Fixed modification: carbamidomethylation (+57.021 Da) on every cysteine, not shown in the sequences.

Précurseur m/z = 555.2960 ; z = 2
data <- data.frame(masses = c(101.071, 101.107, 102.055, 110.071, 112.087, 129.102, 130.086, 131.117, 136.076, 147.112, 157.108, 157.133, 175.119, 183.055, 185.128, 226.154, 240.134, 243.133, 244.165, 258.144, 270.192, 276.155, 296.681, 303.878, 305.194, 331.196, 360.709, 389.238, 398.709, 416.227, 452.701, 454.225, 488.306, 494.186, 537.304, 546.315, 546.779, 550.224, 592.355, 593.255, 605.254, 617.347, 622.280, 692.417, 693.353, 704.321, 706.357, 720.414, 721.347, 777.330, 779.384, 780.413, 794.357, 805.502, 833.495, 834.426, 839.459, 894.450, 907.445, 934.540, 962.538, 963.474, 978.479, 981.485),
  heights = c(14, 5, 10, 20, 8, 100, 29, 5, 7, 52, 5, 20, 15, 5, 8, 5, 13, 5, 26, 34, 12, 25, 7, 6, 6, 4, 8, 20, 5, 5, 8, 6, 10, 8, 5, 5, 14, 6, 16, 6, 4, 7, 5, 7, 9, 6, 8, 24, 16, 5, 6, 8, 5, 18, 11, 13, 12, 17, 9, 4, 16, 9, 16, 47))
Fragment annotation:
mz,ion
101.107,a(1)
102.055,immonium E
129.102,y(1)-18
130.086,y(1)-17
136.076,immonium Y
147.112,y(1)
258.144,y(2)-18
276.155,y(2)
389.238,y(3)
488.306,y(4)
494.186,internal-SNYE
546.779,precursor-17(2+)
605.254,b(5)-17
617.347,y(5)
622.280,b(5)
693.353,a(6)
704.321,b(6)-17
721.347,b(6)
780.413,y(6)
834.426,b(7)
894.450,y(7)
963.474,b(8)
981.485,y(8)
Call: KSNYEVLEK
Assignment confidence: high
PTMs: none; Chemical formula: C49H80N12O17; Calculated mass: 1108.5764 Da; Precursor error: +0.9 ppm; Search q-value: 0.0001; Organism: Homo sapiens; Observed mass: 1108.577 Da
Likely co-fragmented peptide: RLPPQQIEK, 2+, precursor 554.83. Ions: b(2) 270.192, b(5) 592.355, b(6) 720.414, b(7) 833.495, y(7) 839.459, b(8) 962.538

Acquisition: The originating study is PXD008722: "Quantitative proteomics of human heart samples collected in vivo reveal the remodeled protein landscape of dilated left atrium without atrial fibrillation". The material is from Homo sapiens. Sample conditions: material: right atrium biopsy; clinical group: mitral valve regurgitation; fraction: 2. The proteins underwent trypsin digestion. How were the spectra acquired? On Q Exactive, using HCD.